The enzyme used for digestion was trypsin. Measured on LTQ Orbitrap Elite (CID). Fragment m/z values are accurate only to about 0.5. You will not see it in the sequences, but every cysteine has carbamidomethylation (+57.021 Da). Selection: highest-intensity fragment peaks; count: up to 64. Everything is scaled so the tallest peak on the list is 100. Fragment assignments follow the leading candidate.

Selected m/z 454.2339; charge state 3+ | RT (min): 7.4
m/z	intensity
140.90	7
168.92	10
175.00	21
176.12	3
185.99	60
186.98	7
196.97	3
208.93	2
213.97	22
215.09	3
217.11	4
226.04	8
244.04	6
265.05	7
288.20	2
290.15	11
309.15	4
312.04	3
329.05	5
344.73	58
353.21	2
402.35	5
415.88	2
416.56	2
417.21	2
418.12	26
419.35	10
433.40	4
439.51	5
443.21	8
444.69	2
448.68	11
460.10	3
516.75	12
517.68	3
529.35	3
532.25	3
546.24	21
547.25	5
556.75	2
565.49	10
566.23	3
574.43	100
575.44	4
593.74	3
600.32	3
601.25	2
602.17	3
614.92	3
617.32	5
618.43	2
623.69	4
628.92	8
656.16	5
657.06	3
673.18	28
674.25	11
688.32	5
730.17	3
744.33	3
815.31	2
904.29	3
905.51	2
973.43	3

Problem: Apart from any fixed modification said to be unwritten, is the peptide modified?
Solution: No reportable modification.

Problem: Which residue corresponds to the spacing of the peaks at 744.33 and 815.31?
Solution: The peaks are 70.98 apart, matching alanine (A) with residue mass 71.04.

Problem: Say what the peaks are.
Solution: y1 (175.00); y2 (290.15); y3 (418.12); y4 (546.24); y5 (617.32); y6 (688.32); y6²⁺ (344.73); y8 (904.29); y9²⁺ (516.75); y10²⁺ (574.43); y11²⁺ (623.69); b2 (213.97); b3 (329.05); b6 (673.18); b7 (744.33); b8 (815.31); b11²⁺ (593.74); b2-NH3 (196.97); b3-NH3 (312.04); a2 (185.99); y10-H2O²⁺ or y10-NH3²⁺ (565.49); y4+i (547.25); y5+i (618.43); b6+i (674.25)

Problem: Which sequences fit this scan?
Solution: NVDKTDAAQKDR
Certainty: 99%

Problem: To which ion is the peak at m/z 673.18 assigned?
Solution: The peak at m/z 673.18 is assigned to b6, which represents the first 6 residues (NVDKTD), charge 1+.